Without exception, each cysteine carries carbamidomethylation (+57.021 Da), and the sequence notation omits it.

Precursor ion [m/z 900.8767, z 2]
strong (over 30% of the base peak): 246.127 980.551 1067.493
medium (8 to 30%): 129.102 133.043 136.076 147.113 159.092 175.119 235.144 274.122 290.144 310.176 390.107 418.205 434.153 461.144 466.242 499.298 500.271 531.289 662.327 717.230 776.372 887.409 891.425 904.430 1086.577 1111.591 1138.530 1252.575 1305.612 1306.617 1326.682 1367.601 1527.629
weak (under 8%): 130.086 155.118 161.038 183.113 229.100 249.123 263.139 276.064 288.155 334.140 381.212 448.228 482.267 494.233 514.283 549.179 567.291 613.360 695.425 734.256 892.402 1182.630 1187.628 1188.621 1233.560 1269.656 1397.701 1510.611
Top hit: CICDNAYQNMLQDR (confidence 0.99)
PTMs: only the fixed ones
Theoretical neutral mass: 1799.7389 Da
Matched intensity: 59%
Bonds covered: 12 of 13
Order not shown by the fragments: C1-I2
Ion assignments: a1 at 133.043, immonium Y at 136.076, y1 at 175.119, a2 at 246.127, b2 at 274.122, int CD at 276.064, y2 at 290.144, int CDN at 390.107, y3 at 418.205, b3 at 434.153, int CDNA at 461.144, y4 at 531.289, b4 at 549.179, y5 at 662.327, b6-NH3 at 717.230, b6 at 734.256, y6 at 776.372, y7-NH3 at 887.409, y7 at 904.430, y8 at 1067.493, y9 at 1138.530, y10 at 1252.575, y11 at 1367.601, y12-NH3 at 1510.611, y12 at 1527.629

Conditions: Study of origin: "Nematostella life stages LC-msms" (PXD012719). The material is from Nematostella vectensis. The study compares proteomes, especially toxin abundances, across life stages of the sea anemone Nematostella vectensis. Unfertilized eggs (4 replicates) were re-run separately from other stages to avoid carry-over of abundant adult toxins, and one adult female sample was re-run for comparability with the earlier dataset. Digest: trypsin. For these measurements the instrument was Q Exactive and fragmentation was done by HCD.